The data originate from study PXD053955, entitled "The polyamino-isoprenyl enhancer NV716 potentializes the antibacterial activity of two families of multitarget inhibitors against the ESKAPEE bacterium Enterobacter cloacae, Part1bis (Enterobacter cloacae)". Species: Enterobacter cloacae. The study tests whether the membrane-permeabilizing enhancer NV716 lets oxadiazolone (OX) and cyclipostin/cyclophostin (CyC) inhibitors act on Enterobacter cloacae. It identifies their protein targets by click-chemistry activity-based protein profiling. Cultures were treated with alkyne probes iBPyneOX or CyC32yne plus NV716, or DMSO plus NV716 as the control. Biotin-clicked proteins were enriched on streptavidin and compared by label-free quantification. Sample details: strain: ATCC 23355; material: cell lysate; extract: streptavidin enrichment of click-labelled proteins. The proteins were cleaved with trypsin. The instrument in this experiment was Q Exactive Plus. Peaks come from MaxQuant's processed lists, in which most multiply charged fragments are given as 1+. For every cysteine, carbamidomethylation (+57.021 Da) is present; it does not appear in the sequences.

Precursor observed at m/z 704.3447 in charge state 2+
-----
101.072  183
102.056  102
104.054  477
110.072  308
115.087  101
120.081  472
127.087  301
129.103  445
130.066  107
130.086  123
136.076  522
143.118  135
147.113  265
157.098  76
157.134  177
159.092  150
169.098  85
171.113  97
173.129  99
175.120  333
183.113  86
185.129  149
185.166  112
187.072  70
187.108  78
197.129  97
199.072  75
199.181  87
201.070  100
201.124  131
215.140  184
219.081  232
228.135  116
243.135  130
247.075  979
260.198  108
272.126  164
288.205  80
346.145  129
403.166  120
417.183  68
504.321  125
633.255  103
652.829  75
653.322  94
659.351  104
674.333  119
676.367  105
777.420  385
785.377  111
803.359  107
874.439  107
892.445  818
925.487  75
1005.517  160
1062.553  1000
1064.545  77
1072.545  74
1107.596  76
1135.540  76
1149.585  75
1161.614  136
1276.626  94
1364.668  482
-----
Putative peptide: MDVGLDTGDMLLK
Conf.: confident
Monoisotopic mass: 1406.6785 Da
Mass error: -2.6 ppm
Backbone bonds with an ion: 9 of 12
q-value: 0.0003
From protein: Methionyl-tRNA formyltransferase (fmt, A0A7H8UD72)
Location: 142-154
Assignments: immonium M = 104.054 | y1-H2O = 129.103 | y1-NH3 = 130.086 | internal GL-CO = 143.118 | y1 = 147.113 | internal VG = 157.098 | internal GL = 171.113 | a2 = 219.081 | b2 = 247.075 | y2 = 260.198 | internal DVG = 272.126 | b3 = 346.145 | b4 = 403.166 | internal GDML = 417.183 | y4 = 504.321 | y6-NH3 = 659.351 | y6 = 676.367 | y7 = 777.420 | y8-H2O = 874.439 | y8 = 892.445 | y10 = 1062.553 | y11 = 1161.614